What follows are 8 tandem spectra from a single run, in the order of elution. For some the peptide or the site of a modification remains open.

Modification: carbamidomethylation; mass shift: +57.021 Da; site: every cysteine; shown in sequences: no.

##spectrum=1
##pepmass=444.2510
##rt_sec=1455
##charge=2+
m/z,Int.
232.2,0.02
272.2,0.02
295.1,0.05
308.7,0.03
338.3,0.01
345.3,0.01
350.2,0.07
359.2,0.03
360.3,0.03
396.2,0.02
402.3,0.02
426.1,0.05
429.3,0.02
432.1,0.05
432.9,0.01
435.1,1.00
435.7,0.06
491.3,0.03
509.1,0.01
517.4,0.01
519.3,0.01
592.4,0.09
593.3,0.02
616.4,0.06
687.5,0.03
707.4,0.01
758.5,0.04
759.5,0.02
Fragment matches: 435.1 precursor-H2O^2, 350.2 y7-H2O^2, 616.4 y6, 308.7 y6^2, 360.3 y3-NH3, 272.2 b3
Proposed peptide: LGTPAATTR (45%) or something else (55%)
Observed mass: 886.487 Da

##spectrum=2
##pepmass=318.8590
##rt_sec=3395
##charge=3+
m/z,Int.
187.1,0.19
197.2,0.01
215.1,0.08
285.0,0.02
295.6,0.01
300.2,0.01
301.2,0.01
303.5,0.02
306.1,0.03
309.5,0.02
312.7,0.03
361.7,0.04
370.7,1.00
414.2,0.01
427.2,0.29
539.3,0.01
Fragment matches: no ion series assigned
Proposed peptide: not identified
Observed mass: 953.555 Da

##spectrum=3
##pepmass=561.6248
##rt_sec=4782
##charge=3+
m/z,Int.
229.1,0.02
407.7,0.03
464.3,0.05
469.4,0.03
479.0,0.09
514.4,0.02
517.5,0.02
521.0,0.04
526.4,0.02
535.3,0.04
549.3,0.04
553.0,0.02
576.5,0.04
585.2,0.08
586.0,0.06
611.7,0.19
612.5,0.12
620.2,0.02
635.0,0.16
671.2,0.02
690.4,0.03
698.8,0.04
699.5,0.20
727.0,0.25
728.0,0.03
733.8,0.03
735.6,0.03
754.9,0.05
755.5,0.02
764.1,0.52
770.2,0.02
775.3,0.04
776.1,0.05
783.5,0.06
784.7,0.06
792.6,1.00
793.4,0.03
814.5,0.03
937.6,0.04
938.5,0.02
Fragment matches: 792.6 y13^2, 699.5 y11^2, 585.2 y9^2, 754.9 b13^2, 535.3 y4-NH3, 229.1 b2, 514.4 b5
Proposed peptide: VEGNNFDARKTYLR (85%) or something else (15%)
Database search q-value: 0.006
Observed mass: 1681.853 Da

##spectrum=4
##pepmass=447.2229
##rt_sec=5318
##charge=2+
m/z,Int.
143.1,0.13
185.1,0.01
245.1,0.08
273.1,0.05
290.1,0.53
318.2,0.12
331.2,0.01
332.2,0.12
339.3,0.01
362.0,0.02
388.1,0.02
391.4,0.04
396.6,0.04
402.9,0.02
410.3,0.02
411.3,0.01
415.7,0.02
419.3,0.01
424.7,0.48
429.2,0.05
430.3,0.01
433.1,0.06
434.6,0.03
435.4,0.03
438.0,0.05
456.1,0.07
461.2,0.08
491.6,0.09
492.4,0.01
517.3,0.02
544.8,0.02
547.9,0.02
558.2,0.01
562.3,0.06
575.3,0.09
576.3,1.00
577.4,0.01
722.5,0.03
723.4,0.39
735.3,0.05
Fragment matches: no ion series assigned
Proposed peptide: no reliable match
Observed mass: 892.431 Da

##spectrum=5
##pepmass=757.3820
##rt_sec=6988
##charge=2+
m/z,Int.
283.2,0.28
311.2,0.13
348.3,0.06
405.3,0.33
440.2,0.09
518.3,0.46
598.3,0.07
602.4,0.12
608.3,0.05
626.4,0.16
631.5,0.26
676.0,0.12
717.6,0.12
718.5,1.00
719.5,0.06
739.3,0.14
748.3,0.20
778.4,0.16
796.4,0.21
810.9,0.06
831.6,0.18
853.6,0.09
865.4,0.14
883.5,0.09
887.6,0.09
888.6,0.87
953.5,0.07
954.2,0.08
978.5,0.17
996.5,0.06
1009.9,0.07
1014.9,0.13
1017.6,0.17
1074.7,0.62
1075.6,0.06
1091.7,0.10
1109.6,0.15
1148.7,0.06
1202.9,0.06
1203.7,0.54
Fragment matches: no ion series assigned
Proposed peptide: unknown
Observed mass: 1512.749 Da

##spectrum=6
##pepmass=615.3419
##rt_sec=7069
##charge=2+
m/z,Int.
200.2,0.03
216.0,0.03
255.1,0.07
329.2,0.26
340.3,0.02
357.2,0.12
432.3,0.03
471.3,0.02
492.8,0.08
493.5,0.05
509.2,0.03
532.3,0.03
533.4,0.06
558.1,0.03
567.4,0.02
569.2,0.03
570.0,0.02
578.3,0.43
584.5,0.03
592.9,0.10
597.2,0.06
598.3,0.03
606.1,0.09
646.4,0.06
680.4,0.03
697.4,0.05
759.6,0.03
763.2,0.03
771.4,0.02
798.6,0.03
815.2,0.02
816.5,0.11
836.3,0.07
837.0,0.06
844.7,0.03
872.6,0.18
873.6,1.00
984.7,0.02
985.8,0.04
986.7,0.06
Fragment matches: no ion series assigned
Proposed peptide: unidentified
Observed mass: 1228.669 Da

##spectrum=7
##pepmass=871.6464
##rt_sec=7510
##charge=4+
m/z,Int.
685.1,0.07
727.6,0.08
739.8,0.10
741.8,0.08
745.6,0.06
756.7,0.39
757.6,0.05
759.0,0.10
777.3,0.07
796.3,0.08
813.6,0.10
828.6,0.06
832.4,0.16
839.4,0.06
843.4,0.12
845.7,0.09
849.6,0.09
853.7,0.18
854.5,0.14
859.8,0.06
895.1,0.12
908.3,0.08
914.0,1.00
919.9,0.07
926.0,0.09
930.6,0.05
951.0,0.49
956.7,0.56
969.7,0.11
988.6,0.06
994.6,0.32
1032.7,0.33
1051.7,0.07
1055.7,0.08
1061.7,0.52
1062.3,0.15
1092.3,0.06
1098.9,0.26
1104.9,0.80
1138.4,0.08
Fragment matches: 914.0 y24^3, 1104.9 y29^3, 956.7 y25^3, 1061.7 y28^3, 1032.7 y27^3, 994.6 y26^3, 832.4 y21^3, 969.7 y8 or y16^2, 739.8 y18^3, 1138.4 y30^3
Proposed peptide: ATESDLQGSTGYGYDDFGRDHLEEIYAQAFK (90%)
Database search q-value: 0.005
Observed mass: 3482.556 Da

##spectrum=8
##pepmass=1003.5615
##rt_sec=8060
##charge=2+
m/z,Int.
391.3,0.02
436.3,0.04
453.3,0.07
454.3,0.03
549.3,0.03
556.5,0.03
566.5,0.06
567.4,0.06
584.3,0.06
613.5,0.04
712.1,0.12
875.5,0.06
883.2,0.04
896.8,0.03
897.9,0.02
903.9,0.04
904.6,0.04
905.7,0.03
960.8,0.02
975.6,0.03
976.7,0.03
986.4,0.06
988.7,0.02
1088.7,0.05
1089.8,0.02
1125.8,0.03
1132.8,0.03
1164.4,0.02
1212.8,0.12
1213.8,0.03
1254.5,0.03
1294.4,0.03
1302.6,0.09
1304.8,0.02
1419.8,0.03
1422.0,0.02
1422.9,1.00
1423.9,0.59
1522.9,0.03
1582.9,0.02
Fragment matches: 1422.9 y12, 1423.9 y12+i, 712.1 b6, 453.3 b4-H2O, 584.3 b5, 1522.9 b13
Proposed peptide: VNEQIQTNKPQNKPVIR (30%) or something else (70%)
Observed mass: 2005.108 Da

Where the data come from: Sample from Staphylococcus aureus subsp. aureus str. Newman. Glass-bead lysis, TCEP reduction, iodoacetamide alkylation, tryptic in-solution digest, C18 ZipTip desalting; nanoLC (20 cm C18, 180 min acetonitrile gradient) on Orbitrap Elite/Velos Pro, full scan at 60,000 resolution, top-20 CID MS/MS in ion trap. Digestion enzyme: trypsin. Frag. method: CID. Low-resolution MS/MS; allow 0.5 m/z on fragment masses.